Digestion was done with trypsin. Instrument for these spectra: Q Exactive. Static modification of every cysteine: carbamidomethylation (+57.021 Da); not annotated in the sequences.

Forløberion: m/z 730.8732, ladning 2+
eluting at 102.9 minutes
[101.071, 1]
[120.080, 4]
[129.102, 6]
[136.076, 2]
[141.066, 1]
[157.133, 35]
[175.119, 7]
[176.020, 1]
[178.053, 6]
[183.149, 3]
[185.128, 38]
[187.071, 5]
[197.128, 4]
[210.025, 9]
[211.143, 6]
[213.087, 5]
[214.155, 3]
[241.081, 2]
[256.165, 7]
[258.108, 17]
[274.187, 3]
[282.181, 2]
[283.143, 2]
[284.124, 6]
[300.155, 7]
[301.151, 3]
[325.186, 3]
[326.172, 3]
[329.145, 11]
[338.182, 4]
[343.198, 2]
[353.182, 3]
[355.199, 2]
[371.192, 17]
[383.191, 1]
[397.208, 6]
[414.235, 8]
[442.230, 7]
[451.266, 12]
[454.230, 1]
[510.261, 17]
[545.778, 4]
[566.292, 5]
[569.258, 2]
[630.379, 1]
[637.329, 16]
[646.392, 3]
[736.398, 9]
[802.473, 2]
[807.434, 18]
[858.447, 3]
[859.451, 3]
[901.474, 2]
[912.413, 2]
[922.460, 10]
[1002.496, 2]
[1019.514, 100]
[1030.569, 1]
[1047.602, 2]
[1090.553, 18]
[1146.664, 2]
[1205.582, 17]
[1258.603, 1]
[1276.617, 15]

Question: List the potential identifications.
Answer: ALADAPDAVADLYR (secure)

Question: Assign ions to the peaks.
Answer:
ion	m/z
y1	175.119
y2	338.182
y3	451.266
y4	566.292
y5	637.329
y6	736.398
y7	807.434
y8	922.460
y9	1019.514
y9++	510.261
y10	1090.553
y10++	545.778
y11	1205.582
y12	1276.617
b2	185.128
b3	256.165
b4	371.192
b5	442.230
y9-NH3	1002.496
y12-H2O	1258.603
b4-H2O	353.182
a2	157.133
a4	343.198
a5	414.235
AD internal	187.071
PD internal	213.087
ADA internal	258.108
DAP internal	284.124
LAD internal	300.155
PDAV internal	383.191
PDAVA internal	454.230
PDAVAD internal	569.258
Imm-Y	136.076

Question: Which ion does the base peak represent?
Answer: m/z 1019.514, ion y9, the last 9 residues (PDAVADLYR), charge 1+.